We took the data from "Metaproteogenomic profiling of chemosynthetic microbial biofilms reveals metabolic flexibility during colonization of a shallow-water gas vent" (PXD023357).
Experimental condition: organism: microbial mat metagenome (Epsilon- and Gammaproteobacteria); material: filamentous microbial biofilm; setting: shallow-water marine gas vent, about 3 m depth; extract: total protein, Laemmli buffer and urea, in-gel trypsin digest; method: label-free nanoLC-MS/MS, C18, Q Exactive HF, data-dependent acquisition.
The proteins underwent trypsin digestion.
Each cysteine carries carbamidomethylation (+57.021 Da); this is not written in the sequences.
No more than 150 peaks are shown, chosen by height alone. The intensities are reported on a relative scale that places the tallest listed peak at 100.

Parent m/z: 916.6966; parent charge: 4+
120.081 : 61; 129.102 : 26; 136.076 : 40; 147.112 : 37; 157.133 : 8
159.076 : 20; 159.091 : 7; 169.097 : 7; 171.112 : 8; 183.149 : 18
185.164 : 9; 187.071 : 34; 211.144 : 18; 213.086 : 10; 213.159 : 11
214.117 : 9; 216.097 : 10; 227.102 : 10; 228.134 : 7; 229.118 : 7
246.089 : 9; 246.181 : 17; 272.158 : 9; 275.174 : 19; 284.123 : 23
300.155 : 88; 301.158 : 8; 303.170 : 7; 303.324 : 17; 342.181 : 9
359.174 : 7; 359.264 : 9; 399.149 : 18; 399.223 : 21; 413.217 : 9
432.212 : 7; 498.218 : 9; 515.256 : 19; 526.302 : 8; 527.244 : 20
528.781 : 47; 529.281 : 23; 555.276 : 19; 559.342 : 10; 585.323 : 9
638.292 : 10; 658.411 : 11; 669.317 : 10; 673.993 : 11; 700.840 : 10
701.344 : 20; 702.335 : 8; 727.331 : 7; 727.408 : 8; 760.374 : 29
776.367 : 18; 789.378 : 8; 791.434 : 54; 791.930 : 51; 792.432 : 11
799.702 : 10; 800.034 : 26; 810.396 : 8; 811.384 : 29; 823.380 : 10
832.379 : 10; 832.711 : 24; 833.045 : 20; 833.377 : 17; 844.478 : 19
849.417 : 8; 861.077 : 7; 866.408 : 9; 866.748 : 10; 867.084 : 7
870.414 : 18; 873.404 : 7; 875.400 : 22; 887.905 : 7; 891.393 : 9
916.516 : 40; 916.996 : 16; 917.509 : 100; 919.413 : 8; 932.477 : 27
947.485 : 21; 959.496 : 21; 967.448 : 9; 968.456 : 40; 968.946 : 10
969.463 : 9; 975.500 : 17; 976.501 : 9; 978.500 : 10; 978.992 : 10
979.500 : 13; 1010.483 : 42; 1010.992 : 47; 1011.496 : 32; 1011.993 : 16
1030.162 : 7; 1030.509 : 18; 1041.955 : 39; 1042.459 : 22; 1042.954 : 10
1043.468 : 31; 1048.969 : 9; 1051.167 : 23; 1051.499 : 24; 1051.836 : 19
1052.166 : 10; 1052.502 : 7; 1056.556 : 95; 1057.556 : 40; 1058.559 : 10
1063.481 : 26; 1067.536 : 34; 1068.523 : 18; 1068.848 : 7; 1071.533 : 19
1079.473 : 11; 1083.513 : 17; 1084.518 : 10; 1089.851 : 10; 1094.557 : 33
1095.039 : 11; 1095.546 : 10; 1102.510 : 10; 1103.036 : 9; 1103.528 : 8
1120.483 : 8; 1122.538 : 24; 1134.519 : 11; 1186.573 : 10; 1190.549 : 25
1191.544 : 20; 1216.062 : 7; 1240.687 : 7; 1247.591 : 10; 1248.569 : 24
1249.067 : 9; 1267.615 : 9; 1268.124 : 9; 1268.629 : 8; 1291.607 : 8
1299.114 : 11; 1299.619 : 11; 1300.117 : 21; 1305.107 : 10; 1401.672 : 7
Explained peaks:
- y1 +K, 147.11
- y2 +V, 246.18
- y3 +L, 359.26
- y5 +AE, 559.34
- y6 +V, 658.41
- y8 +AD, 844.48
- y9 +D, 959.50
- y10 +P, 1056.56
- y10^2, 528.78
- y11^2 +L, 585.32
- y12 +A, 1240.69
- y15^2 +PPF, 791.43
- y24^2, 1299.11
- y29^3, 1051.17
- b2 +DA, 187.07
- b3 +I, 300.16
- b4 +V, 399.22
- b9, 968.46
- b10 +V, 1067.54
- b19^2, 1041.96
- y1-H2O, 129.10
- a2, 159.08
- a3, 272.16
- PDA internal, 284.12
- PPF internal, 342.18
- PDAD internal, 399.15
- PPFA internal, 413.22
- PDADV internal, 498.22
- PPFAL internal, 526.30
- PDKDV internal, 555.28
- immonium F, 120.08
- immonium Y, 136.08
- b3+i, 301.16
- y10^2+i, 529.28
- y15^2+i, 791.93
- y15^2+2i, 792.43
- b9+i, 969.46
- b19^2+i, 1042.46
- b19^2+2i, 1042.95
- y29^3+i, 1051.50
- y29^3+2i, 1051.84
- y29^3+3i, 1052.17
- y10+i, 1057.56
- y10+2i, 1058.56
- y24^2+i, 1299.62
- y24^2+2i, 1300.12
Match: DAIVNPDKDVPEGFYPGVMPPFALPDADVAELVK with a calcium ion in place of two protons (+37.947 Da) (unlocalised)
Reliability: uncertain, 40%
Close rivals: anything else, uncertain, 60%